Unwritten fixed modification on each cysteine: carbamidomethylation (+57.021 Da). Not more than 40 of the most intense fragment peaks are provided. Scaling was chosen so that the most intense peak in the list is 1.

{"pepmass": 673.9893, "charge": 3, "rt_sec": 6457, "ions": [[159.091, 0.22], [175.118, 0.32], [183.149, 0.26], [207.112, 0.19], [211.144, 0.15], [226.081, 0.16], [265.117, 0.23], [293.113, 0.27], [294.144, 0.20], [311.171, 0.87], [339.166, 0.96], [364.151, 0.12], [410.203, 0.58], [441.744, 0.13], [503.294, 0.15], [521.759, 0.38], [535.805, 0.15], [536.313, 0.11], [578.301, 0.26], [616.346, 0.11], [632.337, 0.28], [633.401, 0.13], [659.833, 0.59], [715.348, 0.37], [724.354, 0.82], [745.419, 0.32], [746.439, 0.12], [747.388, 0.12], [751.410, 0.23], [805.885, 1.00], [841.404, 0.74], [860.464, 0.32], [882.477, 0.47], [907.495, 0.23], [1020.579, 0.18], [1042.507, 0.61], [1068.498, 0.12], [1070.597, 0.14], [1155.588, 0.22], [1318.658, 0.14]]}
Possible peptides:
1. (pyro)-QNIAYEYLCHLEEAKR: 99%
Calculated monoisotopic mass: 2018.9520 Da
Bonds covered: 12 of 15
Protein match: Ras GTPase-activating-like protein IQGAP2 (IQGAP2, Q13576)
Peak annotations: {"y1+": 175.118, "b2+": 226.081, "int(YE-CO)": 265.117, "int(YE)": 293.113, "a3+": 311.171, "b3+": 339.166, "int(AYE)": 364.151, "b4+": 410.203, "y7++": 441.744, "y4+": 503.294, "y8++": 521.759, "y9++": 578.301, "y5+": 632.337, "y10++": 659.833, "y11-H2O++": 715.348, "y11++": 724.354, "y6+": 745.419, "y12++": 805.885, "y13++": 841.404, "y7+": 882.477, "y8+": 1042.507, "y9+": 1155.588, "y10+": 1318.658}

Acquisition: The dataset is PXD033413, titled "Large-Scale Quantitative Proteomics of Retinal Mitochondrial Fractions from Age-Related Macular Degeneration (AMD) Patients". Taxonomy: Homo sapiens. Experimental condition: material: retinal pigment epithelium, organelle-enriched fraction; clinical group: early AMD (Minnesota Grading System stage 2). Protease for the digest: trypsin. Spectra from Orbitrap Fusion Lumos.